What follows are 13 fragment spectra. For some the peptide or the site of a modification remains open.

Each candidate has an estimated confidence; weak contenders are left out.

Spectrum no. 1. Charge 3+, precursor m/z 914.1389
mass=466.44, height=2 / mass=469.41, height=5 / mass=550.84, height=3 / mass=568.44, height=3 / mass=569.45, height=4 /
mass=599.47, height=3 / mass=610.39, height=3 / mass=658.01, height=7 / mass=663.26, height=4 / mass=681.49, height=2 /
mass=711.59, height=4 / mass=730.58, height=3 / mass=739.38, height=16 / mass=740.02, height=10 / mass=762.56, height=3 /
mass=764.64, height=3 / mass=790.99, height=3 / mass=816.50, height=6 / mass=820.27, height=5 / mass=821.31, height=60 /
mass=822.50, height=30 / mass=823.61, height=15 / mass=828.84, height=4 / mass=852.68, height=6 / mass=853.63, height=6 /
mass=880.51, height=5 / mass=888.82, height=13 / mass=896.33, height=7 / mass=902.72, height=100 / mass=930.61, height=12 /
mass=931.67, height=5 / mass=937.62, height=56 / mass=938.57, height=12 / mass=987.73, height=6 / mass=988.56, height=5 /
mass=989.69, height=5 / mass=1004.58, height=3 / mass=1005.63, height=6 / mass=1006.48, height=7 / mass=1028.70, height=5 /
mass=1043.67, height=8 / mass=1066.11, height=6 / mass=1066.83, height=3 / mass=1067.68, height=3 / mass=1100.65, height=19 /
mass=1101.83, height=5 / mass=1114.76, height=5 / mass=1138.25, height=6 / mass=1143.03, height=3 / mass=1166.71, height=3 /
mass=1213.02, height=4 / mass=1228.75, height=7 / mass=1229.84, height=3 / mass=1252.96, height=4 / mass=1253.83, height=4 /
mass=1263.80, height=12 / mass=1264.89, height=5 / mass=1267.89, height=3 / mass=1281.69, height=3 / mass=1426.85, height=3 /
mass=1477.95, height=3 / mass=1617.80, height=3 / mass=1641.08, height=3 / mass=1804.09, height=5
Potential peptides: {"VK(+8.01)EAISAHLDELYYYPETGSPTLK(+8.01)": 0.90}
Calculated mass: 2739.3978 Da
Peaks accounted for:
466.44  y4
610.39  y6
711.59  y7
937.62  y9
469.41  y9^2
1100.65  y10
550.84  y10^2
1263.80  y11
1426.85  y12
658.01  b12^2
1477.95  b13
739.38  b13^2
1641.08  b14
821.31  b14^2
1804.09  b15
902.72  b15^2
1066.11  b18^2
1138.25  b20^2
938.57  y9 isotope
1101.83  y10 isotope
1264.89  y11 isotope

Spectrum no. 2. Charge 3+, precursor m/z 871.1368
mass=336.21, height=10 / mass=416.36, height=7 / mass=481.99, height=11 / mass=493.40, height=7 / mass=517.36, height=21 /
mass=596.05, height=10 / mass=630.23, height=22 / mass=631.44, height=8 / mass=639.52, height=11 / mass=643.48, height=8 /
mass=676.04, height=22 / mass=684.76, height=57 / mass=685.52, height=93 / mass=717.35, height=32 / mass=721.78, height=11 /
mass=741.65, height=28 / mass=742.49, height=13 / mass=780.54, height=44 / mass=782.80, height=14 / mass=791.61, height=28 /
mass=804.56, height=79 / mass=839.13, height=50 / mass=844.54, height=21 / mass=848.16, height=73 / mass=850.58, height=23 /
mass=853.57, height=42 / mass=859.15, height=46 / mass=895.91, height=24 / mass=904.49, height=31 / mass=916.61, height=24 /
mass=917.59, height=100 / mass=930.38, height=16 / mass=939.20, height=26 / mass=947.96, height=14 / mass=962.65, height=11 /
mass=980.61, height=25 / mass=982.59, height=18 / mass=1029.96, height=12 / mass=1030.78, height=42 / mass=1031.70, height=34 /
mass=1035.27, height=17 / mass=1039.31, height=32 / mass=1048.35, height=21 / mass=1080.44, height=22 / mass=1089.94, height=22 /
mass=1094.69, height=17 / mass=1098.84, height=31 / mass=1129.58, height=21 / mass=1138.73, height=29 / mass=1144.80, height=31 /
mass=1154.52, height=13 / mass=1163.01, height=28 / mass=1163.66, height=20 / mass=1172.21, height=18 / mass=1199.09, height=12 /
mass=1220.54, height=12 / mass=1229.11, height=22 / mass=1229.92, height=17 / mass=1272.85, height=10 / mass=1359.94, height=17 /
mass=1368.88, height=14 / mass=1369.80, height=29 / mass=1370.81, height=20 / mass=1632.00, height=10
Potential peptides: {"VHVPYAITVNGTSQNILSSLTFNK(+8.01)": 0.99}
Calculated mass: 2610.3897 Da
Peaks accounted for:
416.36  y3
517.36  y4
717.35  y6
804.56  y7
917.59  y8
1030.78  y9
1144.80  y10
1272.85  y11
1359.94  y12
1632.00  y15
916.61  y17^2
1138.73  y21^2
336.21  b3
780.54  b7
980.61  b9
1094.69  b10
791.61  b15^2
848.16  b16^2
904.49  b17^2
947.96  b18^2
1048.35  b20^2
1098.84  b21^2
1172.21  b22^2
1229.11  b23^2
962.65  b9-H2O
839.13  b16-H2O^2
939.20  b18-H2O^2
982.59  b19-H2O^2
1039.31  b20-H2O^2
853.57  a8
1031.70  y9 isotope

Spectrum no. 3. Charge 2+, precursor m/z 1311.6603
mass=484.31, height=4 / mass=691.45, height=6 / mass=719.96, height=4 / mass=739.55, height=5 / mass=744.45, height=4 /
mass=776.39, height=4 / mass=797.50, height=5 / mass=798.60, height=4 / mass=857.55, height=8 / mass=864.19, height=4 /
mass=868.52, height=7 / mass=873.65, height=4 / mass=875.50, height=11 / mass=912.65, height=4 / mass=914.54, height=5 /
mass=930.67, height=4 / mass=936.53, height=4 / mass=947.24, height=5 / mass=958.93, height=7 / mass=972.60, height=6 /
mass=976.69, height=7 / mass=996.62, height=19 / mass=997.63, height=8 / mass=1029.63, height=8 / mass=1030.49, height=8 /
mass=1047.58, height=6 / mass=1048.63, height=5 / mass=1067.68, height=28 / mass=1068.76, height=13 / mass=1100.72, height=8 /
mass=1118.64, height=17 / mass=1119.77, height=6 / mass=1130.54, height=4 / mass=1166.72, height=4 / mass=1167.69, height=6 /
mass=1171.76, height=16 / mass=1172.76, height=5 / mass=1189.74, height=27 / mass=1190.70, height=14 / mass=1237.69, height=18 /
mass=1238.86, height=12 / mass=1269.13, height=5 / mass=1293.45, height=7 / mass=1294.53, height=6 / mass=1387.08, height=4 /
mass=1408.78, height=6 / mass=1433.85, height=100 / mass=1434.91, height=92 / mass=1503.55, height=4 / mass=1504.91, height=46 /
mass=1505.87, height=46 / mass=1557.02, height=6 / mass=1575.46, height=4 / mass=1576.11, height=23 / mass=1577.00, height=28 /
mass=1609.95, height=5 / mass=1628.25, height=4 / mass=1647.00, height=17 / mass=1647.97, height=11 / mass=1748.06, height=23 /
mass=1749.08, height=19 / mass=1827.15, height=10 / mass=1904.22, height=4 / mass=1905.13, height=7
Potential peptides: {"AIEEEFGVTAAAPVAVAGAAGGADAAAEK(+8.01)": 0.90}
Calculated mass: 2621.3064 Da
Peaks accounted for:
797.50  y9
868.52  y10
996.62  y12
1067.68  y13
1166.72  y14
1237.69  y15
1433.85  y17
1504.91  y18
1576.11  y19
1647.00  y20
1748.06  y21
1904.22  y23
776.39  b7
875.50  b8
976.69  b9
1047.58  b10
1118.64  b11
1189.74  b12
857.55  b8-H2O
1029.63  b10-H2O
1100.72  b11-H2O
1171.76  b12-H2O
1609.95  b17-NH3
691.45  a6
997.63  y12 isotope
1048.63  b10 isotope
1068.76  y13 isotope
1119.77  b11 isotope
1172.76  b12-H2O isotope
1190.70  b12 isotope
1238.86  y15 isotope
1434.91  y17 isotope
1505.87  y18 isotope
1577.00  y19 isotope
1647.97  y20 isotope
1749.08  y21 isotope

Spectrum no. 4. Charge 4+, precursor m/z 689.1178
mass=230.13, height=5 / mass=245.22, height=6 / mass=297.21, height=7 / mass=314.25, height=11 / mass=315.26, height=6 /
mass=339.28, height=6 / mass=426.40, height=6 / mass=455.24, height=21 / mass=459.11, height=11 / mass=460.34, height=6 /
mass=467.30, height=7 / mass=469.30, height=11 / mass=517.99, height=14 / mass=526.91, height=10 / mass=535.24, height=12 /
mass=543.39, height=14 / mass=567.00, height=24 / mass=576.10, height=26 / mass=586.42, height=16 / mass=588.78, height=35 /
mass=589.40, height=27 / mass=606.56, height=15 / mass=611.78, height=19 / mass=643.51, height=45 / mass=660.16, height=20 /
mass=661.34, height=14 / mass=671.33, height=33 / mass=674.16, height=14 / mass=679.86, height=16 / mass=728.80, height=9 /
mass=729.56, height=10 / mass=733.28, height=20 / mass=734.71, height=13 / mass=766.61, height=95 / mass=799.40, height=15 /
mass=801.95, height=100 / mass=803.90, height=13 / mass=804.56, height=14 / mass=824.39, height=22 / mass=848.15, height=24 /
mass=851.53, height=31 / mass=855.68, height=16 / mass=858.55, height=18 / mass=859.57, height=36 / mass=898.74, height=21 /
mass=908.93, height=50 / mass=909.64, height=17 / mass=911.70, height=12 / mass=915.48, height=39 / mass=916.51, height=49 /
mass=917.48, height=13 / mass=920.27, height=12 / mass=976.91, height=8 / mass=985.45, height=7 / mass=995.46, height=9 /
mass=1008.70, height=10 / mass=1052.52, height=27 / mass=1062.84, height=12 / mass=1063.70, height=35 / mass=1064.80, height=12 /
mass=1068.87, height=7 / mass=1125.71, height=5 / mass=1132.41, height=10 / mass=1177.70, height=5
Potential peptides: {"HDVNEDNIDVAFVPGAFEIPLVAK(+8.01)K(+8.01)": 0.90}
Calculated mass: 2752.4407 Da
Peaks accounted for:
671.33  y6
643.51  y12^2
801.95  y15^2
535.24  y15^3
851.53  y16^2
908.93  y17^2
606.56  y17^3
824.39  b7
469.30  b8^2
1052.52  b9
526.91  b9^2
611.78  b11^2
985.45  b18^2
766.61  y14^2 or y7-H2O

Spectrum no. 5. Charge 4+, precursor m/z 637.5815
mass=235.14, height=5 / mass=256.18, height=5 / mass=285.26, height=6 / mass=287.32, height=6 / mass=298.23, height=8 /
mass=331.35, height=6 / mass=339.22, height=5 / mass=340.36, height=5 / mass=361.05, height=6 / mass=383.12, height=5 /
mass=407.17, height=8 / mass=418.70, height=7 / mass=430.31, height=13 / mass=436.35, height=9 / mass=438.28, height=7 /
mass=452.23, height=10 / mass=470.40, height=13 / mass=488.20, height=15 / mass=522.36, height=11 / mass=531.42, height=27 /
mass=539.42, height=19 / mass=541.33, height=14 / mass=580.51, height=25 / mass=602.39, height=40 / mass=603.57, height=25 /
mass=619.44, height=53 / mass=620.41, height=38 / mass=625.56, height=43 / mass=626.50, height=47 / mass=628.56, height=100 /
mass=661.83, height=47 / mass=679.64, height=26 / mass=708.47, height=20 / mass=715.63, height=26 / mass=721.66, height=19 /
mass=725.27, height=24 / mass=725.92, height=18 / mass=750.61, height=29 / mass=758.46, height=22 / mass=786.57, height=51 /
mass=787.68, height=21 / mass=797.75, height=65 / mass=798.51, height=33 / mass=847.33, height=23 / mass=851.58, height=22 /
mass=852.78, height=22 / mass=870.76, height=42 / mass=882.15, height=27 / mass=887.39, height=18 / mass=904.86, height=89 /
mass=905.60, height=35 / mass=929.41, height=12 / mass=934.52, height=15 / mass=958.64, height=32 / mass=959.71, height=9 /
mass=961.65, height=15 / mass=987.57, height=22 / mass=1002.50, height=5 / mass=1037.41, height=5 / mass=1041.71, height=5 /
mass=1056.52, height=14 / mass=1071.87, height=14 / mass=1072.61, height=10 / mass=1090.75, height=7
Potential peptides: {"K(+8.01)DVVEEVFDDR(+10.01)DEVDLSTALVK(+8.01)": 0.99}
Calculated mass: 2546.2962 Da
Peaks accounted for:
438.28  y4
539.42  y5
626.50  y6
870.76  y15^2
708.47  b6
847.33  b14^2
904.86  b15^2
961.65  b16^2
522.36  y5-NH3
235.14  b2-NH3
797.75  y14^2 or b13^2

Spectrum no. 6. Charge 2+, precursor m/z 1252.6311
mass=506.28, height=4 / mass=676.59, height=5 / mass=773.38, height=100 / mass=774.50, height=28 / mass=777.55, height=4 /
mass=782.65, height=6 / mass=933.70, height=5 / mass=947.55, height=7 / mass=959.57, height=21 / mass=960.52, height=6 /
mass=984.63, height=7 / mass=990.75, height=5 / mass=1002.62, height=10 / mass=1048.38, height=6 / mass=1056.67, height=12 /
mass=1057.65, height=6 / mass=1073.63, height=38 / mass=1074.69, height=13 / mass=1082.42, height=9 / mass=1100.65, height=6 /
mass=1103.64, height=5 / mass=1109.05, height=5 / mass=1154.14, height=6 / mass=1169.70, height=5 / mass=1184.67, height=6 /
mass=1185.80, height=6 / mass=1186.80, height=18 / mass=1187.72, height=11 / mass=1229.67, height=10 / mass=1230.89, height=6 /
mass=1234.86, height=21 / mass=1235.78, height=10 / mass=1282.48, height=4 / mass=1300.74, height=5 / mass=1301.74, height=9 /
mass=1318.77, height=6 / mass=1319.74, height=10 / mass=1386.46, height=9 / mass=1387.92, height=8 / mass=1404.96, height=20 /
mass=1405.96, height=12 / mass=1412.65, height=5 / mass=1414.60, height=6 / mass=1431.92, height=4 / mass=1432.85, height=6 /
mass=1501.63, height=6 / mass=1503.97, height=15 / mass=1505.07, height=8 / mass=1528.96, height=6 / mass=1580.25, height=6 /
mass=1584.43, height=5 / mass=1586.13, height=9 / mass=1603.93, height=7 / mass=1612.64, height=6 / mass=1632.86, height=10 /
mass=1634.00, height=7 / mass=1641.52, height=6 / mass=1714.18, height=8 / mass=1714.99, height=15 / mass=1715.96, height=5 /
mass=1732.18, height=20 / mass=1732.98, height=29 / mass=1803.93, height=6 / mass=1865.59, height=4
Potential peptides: {"TVIADDSGLEVFALNGEPGIYSAR(+10.01)": 0.90}
Calculated mass: 2503.2470 Da
Peaks accounted for:
506.28  y4
676.59  y6
773.38  y7
959.57  y9
1073.63  y10
1186.80  y11
1404.96  y13
1503.97  y14
1632.86  y15
1100.65  b11
1318.77  b13
1431.92  b14
1732.18  b17
1056.67  y10-NH3
1169.70  y11-NH3
1387.92  y13-NH3
1082.42  b11-H2O
1229.67  b12-H2O
1300.74  b13-H2O
1528.96  b15-NH3
1714.99  b17-NH3
774.50  y7 isotope
960.52  y9 isotope
1057.65  y10-NH3 isotope
1074.69  y10 isotope
1187.72  y11 isotope
1405.96  y13 isotope
1505.07  y14 isotope
1634.00  y15 isotope
1715.96  b17-NH3 isotope

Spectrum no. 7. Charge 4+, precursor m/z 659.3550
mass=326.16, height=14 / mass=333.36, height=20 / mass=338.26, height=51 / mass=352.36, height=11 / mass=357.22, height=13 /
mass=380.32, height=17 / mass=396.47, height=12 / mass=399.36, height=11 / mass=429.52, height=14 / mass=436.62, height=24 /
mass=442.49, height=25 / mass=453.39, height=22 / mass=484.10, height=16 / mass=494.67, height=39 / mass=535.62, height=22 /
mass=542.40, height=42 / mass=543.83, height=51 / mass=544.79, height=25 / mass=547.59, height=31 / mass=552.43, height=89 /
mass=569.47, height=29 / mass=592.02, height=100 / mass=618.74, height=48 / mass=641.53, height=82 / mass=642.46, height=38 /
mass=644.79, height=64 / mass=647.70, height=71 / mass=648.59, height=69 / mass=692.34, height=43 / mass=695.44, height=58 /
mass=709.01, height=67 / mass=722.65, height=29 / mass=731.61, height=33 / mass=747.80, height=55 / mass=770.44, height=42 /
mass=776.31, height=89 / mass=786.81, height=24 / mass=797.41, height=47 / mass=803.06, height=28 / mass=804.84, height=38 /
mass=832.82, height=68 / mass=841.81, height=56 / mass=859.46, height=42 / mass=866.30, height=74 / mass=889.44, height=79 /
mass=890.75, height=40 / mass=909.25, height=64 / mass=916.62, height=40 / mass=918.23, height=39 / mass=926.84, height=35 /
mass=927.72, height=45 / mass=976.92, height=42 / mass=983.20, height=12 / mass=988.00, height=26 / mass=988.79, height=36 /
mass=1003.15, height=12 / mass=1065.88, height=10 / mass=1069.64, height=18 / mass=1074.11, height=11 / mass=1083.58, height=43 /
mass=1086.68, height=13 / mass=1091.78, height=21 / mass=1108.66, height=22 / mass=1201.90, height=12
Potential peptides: {"KQLVD(+57.02)EIAEVLSNSVSTVIVDYR": 0.25, "K(+57.02)QLVDEIAEVLSNSVSTVIVDYR": 0.25, "KQLVDE(+57.02)IAEVLSNSVSTVIVDYR": 0.15, "KQLVDEIAE(+57.02)VLSNSVSTVIVDYR": 0.05}
The doubt is over which residue is modified.
Peaks accounted for for the leading candidate:
338.26  y2
453.39  y3
552.43  y4
333.36  y5^2
641.53  b5
770.44  b6
442.49  b7^2
542.40  b9^2
592.02  b10^2
692.34  b12^2
1091.78  b20^2
352.36  b3-H2O
1083.58  b9 or y19^2
642.46  b5 isotope

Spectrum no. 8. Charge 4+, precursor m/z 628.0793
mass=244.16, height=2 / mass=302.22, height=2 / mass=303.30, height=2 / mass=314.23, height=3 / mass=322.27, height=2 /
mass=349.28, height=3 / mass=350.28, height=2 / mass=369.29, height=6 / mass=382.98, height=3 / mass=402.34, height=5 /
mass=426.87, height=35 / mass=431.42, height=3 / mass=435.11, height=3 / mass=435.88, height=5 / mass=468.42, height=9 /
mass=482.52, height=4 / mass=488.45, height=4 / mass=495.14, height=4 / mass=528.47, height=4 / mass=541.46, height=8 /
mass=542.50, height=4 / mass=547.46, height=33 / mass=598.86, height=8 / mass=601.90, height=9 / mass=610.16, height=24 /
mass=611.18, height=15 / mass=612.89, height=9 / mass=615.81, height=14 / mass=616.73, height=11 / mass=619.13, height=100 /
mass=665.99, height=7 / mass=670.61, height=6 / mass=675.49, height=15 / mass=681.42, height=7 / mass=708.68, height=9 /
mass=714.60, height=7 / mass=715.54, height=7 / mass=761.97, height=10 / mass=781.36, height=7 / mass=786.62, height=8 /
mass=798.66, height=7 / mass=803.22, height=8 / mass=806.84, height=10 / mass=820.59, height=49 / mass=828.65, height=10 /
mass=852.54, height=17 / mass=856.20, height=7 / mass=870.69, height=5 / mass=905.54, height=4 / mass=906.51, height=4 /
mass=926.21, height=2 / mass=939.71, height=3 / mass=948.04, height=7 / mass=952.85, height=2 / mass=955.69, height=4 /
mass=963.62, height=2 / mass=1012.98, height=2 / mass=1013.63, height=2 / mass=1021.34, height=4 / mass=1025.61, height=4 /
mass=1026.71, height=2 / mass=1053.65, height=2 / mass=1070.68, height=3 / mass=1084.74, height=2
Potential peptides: {"AHIEAWEK(+8.01)EHGTIEPGTFVALR(+10.01)": 0.65}
Peaks accounted for:
468.42  y4
615.81  y5
870.69  y8
708.68  b6
820.59  b14^2
547.46  b14^3
955.69  b8-H2O
1084.74  b9-H2O

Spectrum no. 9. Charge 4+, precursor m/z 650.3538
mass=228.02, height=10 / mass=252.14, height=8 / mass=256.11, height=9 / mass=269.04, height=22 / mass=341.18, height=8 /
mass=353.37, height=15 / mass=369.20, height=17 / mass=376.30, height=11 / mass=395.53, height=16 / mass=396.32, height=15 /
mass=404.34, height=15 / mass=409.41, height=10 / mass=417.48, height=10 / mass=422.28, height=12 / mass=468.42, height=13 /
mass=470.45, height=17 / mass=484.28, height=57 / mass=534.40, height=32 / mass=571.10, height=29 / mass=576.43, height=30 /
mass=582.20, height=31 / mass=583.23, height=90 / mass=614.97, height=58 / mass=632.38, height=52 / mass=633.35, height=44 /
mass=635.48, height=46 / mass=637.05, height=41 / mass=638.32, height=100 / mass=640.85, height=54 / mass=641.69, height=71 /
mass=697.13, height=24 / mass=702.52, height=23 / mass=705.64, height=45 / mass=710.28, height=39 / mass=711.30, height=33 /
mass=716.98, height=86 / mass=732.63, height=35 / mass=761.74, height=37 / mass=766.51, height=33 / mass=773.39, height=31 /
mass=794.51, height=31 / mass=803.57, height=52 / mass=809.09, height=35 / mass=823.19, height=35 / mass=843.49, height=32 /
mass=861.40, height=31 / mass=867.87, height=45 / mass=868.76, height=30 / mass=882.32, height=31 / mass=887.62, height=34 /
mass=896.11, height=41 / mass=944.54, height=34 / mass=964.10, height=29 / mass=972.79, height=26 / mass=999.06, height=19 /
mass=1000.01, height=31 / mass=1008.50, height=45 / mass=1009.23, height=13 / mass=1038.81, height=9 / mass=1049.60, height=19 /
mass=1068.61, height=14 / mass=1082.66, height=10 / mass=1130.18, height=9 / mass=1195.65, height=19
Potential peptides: {"ATDIEK(+8.01)TDEAIK(+8.01)VTLENGAVLESK(+8.01)": 0.99}
Calculated mass: 2597.3862 Da
Peaks accounted for:
484.28  y4
583.23  y5
534.40  y10^2
702.52  y13^2
794.51  y15^2
882.32  b8
1082.66  b10
1195.65  b11
766.51  b14^2
823.19  b15^2
887.62  b16^2
944.54  b17^2
972.79  b18^2
1008.50  b19^2
964.10  b18-H2O^2

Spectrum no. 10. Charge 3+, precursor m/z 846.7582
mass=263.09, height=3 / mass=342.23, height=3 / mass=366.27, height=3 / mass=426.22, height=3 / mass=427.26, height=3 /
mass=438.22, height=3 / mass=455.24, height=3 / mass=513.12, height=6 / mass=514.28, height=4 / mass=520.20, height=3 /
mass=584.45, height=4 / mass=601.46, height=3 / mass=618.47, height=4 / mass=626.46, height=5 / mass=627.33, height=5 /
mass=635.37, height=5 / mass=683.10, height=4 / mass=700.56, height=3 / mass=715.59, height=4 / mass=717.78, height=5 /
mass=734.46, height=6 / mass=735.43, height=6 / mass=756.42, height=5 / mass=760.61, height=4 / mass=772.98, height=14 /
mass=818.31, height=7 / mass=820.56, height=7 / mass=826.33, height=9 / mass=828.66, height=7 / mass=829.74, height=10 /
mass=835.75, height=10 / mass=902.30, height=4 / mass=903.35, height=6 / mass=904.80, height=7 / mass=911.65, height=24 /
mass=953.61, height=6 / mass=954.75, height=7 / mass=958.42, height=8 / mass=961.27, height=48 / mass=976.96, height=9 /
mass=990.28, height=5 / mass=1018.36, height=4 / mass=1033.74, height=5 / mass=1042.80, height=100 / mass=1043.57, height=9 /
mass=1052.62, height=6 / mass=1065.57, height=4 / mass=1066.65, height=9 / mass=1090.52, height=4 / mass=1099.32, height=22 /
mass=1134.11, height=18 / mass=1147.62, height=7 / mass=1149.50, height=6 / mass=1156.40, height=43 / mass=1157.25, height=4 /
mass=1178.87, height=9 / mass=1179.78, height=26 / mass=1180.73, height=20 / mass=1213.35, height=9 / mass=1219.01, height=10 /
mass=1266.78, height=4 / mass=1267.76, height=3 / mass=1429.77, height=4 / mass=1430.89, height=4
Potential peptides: {"INNLFNKAKNNYQDIFNPNEK": 0.50, "LNNLYVEEEFYHTYNELIVK(+8.01)": 0.35}
The fragments do not clearly separate these candidates.
Peaks accounted for for the leading candidate:
601.46  y5
1042.80  y17^2
1099.32  y18^2
1156.40  y19^2
1213.35  y20^2
342.23  b3
455.24  b4
958.42  y8-H2O
438.22  b4-NH3
826.33  b7-H2O
772.98  b13-H2O^2

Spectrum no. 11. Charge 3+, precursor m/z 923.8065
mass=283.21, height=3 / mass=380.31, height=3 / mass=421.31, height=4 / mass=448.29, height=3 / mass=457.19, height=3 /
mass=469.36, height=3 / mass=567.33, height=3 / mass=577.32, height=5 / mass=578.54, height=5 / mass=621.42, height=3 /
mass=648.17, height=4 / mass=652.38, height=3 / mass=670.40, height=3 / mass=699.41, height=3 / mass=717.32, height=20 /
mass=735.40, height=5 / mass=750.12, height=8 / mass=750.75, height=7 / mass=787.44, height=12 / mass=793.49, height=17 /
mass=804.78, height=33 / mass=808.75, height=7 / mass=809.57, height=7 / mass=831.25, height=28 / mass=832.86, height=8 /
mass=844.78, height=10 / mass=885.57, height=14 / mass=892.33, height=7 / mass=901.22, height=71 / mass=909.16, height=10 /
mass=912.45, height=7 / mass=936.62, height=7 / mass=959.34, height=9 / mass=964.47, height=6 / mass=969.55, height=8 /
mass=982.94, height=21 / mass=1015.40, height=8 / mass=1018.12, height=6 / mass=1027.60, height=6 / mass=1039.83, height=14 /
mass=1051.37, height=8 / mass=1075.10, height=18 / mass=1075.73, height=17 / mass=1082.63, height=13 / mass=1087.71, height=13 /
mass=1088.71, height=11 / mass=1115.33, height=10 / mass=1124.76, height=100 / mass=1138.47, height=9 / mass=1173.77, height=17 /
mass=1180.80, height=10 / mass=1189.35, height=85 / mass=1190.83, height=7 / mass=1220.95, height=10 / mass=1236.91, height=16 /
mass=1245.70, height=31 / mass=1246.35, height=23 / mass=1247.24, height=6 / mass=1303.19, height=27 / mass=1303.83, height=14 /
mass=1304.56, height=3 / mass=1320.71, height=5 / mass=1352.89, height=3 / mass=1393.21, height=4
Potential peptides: {"TIIDK(+8.01)LEDER(+10.01)EQQAIYNAVELNF": 0.90}
Calculated mass: 2768.3988 Da
Peaks accounted for:
621.42  y5
969.55  y8
1082.63  y9
936.62  b8
844.78  b14^2
901.22  b15^2
982.94  b16^2
1075.10  b18^2
717.32  b18^3
1124.76  b19^2
750.12  b19^3
1189.35  b20^2
1245.70  b21^2
1236.91  b21-H2O^2
793.49  a7 or b20^3
1039.83  b17^2 or y17^2

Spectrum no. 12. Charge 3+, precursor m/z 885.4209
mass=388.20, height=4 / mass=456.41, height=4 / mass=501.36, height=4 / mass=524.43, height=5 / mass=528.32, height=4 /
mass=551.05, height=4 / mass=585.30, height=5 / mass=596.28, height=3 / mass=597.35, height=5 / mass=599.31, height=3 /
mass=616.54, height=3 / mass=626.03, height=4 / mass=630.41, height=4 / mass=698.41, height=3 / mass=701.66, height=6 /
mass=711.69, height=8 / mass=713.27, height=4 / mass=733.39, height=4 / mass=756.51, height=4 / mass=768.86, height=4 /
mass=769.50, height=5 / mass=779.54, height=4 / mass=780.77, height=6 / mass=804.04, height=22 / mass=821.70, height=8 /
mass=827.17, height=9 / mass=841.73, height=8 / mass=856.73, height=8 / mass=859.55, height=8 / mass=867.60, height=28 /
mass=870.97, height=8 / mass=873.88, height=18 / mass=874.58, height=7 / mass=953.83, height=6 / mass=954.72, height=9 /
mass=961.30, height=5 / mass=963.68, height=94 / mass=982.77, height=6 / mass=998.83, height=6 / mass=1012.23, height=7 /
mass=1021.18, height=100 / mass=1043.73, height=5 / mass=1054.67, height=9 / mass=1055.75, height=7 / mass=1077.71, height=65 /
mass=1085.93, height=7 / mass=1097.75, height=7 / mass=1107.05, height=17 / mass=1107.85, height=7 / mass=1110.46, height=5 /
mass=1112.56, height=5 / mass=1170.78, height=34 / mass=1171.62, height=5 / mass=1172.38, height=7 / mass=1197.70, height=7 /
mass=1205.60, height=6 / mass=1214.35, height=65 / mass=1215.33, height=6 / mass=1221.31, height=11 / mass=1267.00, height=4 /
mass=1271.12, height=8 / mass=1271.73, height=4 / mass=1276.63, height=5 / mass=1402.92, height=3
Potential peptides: {"INSWLDPYTYSSGDGYHLTESLK(+8.01)": 0.99}
Calculated mass: 2653.2428 Da
Peaks accounted for:
585.30  y5
698.41  y6
963.68  y17^2
1021.18  y18^2
1077.71  y19^2
1214.35  y21^2
1271.12  y22^2
501.36  b4
954.72  y17-H2O^2
596.28  b5-H2O
597.35  b5-NH3
804.04  y21-H2O^3 or y21-NH3^3
1170.78  y20^2 or y10

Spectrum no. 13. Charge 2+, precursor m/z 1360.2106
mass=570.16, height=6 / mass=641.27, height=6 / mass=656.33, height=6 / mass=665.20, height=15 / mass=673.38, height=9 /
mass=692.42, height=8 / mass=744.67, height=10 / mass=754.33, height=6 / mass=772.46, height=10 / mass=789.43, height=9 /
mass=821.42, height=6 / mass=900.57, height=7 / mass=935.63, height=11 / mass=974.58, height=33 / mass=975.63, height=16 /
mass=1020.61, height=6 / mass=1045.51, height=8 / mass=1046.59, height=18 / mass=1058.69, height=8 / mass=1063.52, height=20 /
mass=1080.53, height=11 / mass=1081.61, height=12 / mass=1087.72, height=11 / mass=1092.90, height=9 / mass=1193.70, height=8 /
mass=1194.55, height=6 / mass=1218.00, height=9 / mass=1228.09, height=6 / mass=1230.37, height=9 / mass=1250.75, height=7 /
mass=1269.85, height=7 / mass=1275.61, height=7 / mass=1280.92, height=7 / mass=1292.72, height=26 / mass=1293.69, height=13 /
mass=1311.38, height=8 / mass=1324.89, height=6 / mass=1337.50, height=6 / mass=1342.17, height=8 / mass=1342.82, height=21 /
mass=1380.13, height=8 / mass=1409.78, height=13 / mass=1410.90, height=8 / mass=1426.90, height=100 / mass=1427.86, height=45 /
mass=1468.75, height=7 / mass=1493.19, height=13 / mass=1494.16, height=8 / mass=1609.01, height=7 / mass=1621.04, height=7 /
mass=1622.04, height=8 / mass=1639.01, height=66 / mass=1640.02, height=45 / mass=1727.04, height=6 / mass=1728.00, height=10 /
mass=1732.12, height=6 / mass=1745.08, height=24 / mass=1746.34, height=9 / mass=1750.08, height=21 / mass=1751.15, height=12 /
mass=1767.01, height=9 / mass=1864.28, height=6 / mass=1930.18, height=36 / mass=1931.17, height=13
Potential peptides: {"LGNGYNAVYQPDPNKLPNAVFWLK via the M+1 peak": 0.90}
Calculated mass: 2717.3966 Da
Peaks accounted for:
692.42  y5
974.58  y8
1087.72  y9
1426.90  y12
1639.01  y14
1767.01  y15
1930.18  y16
1218.00  y21^2
789.43  b8
1080.53  b10
1292.72  b12
1745.08  b16
1230.37  b22^2
1621.04  y14-H2O
1622.04  y14-NH3
1750.08  y15-NH3
673.38  b7-NH3
772.46  b8-NH3
935.63  b9-NH3
1063.52  b10-NH3
1275.61  b12-NH3
1727.04  b16-H2O
1728.00  b16-NH3
975.63  y8 isotope
1293.69  b12 isotope
1427.86  y12 isotope
1640.02  y14 isotope
1751.15  y15-NH3 isotope
1931.17  y16 isotope

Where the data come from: The specimen is from Staphylococcus aureus subsp. aureus str. Newman. The proteins were cleaved with trypsin. Fragment masses are of low resolution, good to about 0.5 m/z.